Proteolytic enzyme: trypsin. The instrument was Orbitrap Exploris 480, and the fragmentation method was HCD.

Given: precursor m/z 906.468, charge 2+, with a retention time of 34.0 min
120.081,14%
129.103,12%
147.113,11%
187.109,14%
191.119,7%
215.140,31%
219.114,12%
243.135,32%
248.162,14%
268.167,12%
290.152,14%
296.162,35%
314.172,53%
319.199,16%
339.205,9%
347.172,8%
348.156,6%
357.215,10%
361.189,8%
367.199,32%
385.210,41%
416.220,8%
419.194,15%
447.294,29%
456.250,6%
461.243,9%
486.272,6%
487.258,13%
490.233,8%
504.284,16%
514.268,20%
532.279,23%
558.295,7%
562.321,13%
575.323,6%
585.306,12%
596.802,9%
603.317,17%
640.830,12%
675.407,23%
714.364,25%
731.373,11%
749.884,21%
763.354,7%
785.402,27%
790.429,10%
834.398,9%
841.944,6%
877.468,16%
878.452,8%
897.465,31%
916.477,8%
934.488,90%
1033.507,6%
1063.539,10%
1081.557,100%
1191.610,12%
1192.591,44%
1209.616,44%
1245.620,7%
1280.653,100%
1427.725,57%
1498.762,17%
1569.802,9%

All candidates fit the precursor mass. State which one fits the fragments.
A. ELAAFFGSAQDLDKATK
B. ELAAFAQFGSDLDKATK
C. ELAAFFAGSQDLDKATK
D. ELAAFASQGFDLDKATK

Candidate B. Series b and y, matched ions: 20 for A, 27 for B, 20 for C and 22 for D.

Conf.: very strong, 99%
Peaks accounted for: 120.08 = imm(F), 129.10 = y1-H2O, 147.11 = y1, 191.12 = int AF-CO, 215.14 = a2, 219.11 = int AF, 243.14 = b2, 248.16 = y2, 290.15 = int AAF, 296.16 = b3-H2O, 314.17 = b3, 319.20 = y3, 347.17 = int FAQ, 357.22 = a4, 361.19 = int AAFA, 367.20 = b4-H2O, 385.21 = b4, 447.29 = y4, 504.28 = a5, 514.27 = b5-H2O, 532.28 = b5, 562.32 = y5, 575.32 = a6, 585.31 = b6-H2O, 596.80 = y11-NH3(2+), 603.32 = b6, 640.83 = y12(2+), 675.41 = y6, 714.36 = y13(2+), 731.37 = b7, 749.88 = y14(2+), 785.40 = y15(2+), 790.43 = y7, 841.94 = y16(2+), 877.47 = y8, 878.45 = b8, 897.47 = p-H2O(2+), 916.48 = y9-H2O, 934.49 = y9, 1063.54 = y10-H2O, 1081.56 = y10, 1191.61 = y11-H2O, 1192.59 = y11-NH3, 1209.62 = y11, 1280.65 = y12, 1427.73 = y13, 1498.76 = y14, 1569.80 = y15